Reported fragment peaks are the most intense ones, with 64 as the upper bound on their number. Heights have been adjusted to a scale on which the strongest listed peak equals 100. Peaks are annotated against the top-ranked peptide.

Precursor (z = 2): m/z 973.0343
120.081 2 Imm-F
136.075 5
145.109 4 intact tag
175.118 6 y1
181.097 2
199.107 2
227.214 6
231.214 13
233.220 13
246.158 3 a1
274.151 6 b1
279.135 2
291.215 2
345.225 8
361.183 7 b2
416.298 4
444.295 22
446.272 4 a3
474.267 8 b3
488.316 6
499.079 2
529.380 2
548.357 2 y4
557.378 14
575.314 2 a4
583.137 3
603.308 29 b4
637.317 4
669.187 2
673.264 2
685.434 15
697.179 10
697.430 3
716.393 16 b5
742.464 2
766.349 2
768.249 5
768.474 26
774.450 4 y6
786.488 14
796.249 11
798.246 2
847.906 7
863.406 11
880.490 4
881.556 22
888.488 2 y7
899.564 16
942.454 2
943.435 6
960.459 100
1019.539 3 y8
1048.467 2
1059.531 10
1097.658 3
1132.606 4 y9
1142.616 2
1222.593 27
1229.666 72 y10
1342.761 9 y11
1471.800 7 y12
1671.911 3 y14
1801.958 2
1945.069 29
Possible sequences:
  (itraq4)-ESIELPLMNPELFLR (prob. 99%)
Error: +1.5 ppm | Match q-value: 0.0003

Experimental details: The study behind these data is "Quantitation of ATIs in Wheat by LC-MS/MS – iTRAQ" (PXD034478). Species listed for the study: Triticum aestivum and Triticum turgidum subsp. durum. Sample conditions: material: wholemeal flour (grain); extract: total extractable protein (50% 1-propanol, Tris-HCl, DTT), tryptic peptides; itraq mix: control cultivar (114, 116) and ATI-silenced line (115, 117). Protease used: trypsin. The mass spectrometer used for acquisition was Q Exactive HF.